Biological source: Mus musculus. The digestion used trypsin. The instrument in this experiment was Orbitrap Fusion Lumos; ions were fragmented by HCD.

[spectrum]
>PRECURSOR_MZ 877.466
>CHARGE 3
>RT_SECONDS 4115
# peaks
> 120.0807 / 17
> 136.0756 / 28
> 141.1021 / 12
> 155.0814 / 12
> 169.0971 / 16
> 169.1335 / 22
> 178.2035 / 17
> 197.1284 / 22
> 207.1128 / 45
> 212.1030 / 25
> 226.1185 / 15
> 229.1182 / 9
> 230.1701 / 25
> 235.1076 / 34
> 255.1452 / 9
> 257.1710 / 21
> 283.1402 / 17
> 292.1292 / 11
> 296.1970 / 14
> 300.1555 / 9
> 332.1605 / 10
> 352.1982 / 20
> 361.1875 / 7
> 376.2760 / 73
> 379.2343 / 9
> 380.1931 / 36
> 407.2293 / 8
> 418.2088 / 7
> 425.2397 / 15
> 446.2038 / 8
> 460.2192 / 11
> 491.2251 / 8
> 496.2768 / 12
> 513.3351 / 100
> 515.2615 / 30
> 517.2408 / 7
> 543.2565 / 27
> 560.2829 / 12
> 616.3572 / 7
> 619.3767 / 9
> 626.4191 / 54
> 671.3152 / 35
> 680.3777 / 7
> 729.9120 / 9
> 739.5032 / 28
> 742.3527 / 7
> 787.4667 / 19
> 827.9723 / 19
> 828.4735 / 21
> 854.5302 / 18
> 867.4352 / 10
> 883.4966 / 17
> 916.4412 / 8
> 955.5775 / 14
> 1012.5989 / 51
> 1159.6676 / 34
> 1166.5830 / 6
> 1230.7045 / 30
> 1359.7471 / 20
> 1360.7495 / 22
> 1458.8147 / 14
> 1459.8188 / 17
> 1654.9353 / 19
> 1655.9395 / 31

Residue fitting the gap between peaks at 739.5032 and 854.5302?
Observed difference: 115.0270. Matching residue: aspartate (D). Residue mass: 115.0269.

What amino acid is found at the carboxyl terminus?
Lysine, symbol K.

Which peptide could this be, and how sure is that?
AYAPGGPAYQPVVEAFGTDILHK(tmt)
Confidence in the match: 0.98

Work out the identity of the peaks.
F immonium = 120.0807, Y immonium = 136.0756, internal-AP-CO = 141.1021, internal-PG = 155.0814, internal-AP = 169.0971, internal-PV-CO = 169.1335, internal-PV = 197.1284, a2 = 207.1128, internal-PGG = 212.1030, internal-QP = 226.1185, internal-VE = 229.1182, cleaved tag = 230.1701, b2 = 235.1076, y2 2+ = 257.1710, internal-APGG = 283.1402, internal-YQ = 292.1292, internal-PVV = 296.1970, internal-VEA = 300.1555, internal-YAP = 332.1605, y1 = 376.2760, internal-PGGPA = 380.1931, internal-PVVE = 425.2397, b5 = 460.2192, internal-PVVEA = 496.2768, y2 = 513.3351, b6 = 517.2408, internal-PGGPAY = 543.2565, y3 = 626.4191, y10 2+ = 680.3777, y11 2+ = 729.9120, y4 = 739.5032, y13 2+ = 827.9723, y13 2+ M+1 = 828.4735, y5 = 854.5302, y14-NH3 2+ = 883.4966, y6 = 955.5775, y7 = 1012.5989, y8 = 1159.6676, y9 = 1230.7045, y10 = 1359.7471, y10 M+1 = 1360.7495, y11 = 1458.8147, y11 M+1 = 1459.8188, y13 = 1654.9353, y13 M+1 = 1655.9395

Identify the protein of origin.
Bifunctional coenzyme A synthase (Coasy, Q9DBL7), residues 394 to 416.

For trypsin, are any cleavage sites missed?
It has none.